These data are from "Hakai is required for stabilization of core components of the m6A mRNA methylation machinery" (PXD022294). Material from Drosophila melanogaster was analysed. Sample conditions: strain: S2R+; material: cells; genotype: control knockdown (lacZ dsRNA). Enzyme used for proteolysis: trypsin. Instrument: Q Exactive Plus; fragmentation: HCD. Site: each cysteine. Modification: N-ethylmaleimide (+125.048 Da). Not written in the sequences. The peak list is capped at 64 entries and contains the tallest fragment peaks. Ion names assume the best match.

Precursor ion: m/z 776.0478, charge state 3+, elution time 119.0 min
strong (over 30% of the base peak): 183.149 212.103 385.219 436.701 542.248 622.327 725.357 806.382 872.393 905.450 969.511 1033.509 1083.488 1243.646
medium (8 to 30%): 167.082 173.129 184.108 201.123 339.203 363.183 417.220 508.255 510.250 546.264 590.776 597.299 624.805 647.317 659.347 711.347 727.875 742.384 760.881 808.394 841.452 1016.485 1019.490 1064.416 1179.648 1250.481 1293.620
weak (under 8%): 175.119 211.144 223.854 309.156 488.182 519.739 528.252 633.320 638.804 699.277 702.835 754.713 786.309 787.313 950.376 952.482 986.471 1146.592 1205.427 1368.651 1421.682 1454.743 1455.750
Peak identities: 175.119 [y1 +R], 417.220 [y3 +NQ], 546.264 [y4 +E], 659.347 [y5 +I], 806.382 [y6 +M[Oxidation]], 905.450 [y7 +V], 1033.509 [y8 +Q], 1146.592 [y9 +I], 1243.646 [y10 +P], 622.327 [y10²⁺], 1454.743 [y12 +PN], 727.875 [y12²⁺], 385.219 [b3 +RLD], 597.299 [b5 +PD], 725.357 [b6 +Q], 363.183 [b6²⁺], 872.393 [b7 +M[Oxidation]], 436.701 [b7²⁺], 1083.488 [b9 +PN], 542.248 [b9²⁺], 590.776 [b10²⁺ +P], 1293.620 [b11 +I], 647.317 [b11²⁺], 1421.682 [b12 +Q], 711.347 [b12²⁺], 760.881 [b13²⁺ +V], 528.252 [y4-H2O], 742.384 [y6-CH4SO], 841.452 [y7-CH4SO], 969.511 [y8-CH4SO], 1016.485 [y8-NH3], 508.255 [y8-H2O²⁺], 1179.648 [y10-CH4SO], 184.108 [b3-H2O²⁺], 808.394 [b7-CH4SO], 1019.490 [b9-CH4SO], 638.804 [b11-NH3²⁺], 702.835 [b12-NH3²⁺], 754.713 [p-CH4SO³⁺], 183.149 [internal-PI-CO], 211.144 [internal-PI], 212.103 [internal-PN], 309.156 [internal-PNP], 339.203 [internal-PIQ], 488.182 [internal-PDQM[Oxidation]], 699.277 [internal-PDQM[Oxidation]PN], 1455.750 [y12 isotope]
Top candidate: RLDPDQM[Oxidation]PNPIQVM[Oxidation]IENQR
Assignment confidence: near certain
Chemical formula: C96H160N30O33S2; Backbone bonds with an ion: 13 of 18; Protein: Secretory 24CD, isoform C (Sec24CD, M9PC99); Protein positions: 421-439; Protein's organism: Drosophila melanogaster; Neutral mass: 2325.122 Da; Order taken from the database: R1-D3, P4-D5, P8-N9, N17-Q18